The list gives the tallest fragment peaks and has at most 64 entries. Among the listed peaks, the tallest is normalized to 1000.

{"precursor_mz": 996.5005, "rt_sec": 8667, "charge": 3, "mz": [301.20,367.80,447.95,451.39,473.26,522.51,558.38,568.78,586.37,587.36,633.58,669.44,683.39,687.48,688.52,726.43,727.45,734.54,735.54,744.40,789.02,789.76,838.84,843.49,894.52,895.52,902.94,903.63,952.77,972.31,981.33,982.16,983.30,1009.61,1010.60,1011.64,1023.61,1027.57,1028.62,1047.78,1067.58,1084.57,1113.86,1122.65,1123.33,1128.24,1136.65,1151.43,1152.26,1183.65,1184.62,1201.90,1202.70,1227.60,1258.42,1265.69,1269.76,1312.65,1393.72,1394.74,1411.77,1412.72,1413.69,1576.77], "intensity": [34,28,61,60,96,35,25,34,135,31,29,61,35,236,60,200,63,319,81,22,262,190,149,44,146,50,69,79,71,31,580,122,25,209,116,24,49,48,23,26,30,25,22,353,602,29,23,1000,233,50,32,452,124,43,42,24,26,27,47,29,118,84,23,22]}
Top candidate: LEGDLTGPSVDVEVPDVELEC(+57.02)PDAK(+304.21) - 0.99
Modified residues: carbamidomethylation on C21 and a TMTpro tag on K25
Monoisotopic mass: 2986.4654 Da
Precursor mass error: +4.8 ppm
Cleavages seen: 12 of 24
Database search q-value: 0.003
Precursor neutral mass: 2986.480 Da
Order not shown by the fragments: L1-G7, P8-D11, P15-V17, P22-D23
Explained peaks: 451.39 y(1) +K(+304.21), 522.51 y(2) +A, 734.54 y(4) +PD, 367.80 y(4)++, 894.52 y(5) +C(+57.02), 447.95 y(5)++, 1023.61 y(6) +E, 1136.65 y(7) +L, 1265.69 y(8) +E, 633.58 y(8)++, 1576.77 y(11) +PDV, 789.02 y(11)++, 838.84 y(12)++ +V, 902.94 y(13)++ +E, 952.77 y(14)++ +V, 1151.43 y(18)++, 1084.57 b(11), 1183.65 b(12) +V, 1312.65 b(13) +E, 1411.77 b(14) +V, 1047.78 b(20)++, 1393.72 b(14)-H2O, 735.54 y(4) 13C, 895.52 y(5) 13C, 1184.62 b(12) 13C, 1394.74 b(14)-H2O 13C, 1412.72 b(14) 13C

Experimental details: The sample was sourced from Homo sapiens. Sample details: strain: HEK293A; material: cells; extract: streptavidin pulldown of biotinylated proteins; multiplexed conditions: Galphaq(Q209L)-TurboID, Galphaq(wild type)-TurboID, TurboID-CaaX control. Proteolysis: trypsin. For these measurements the instrument was Orbitrap Fusion and fragmentation was done by CID. The fragment scans are low resolution (about ±0.5 m/z).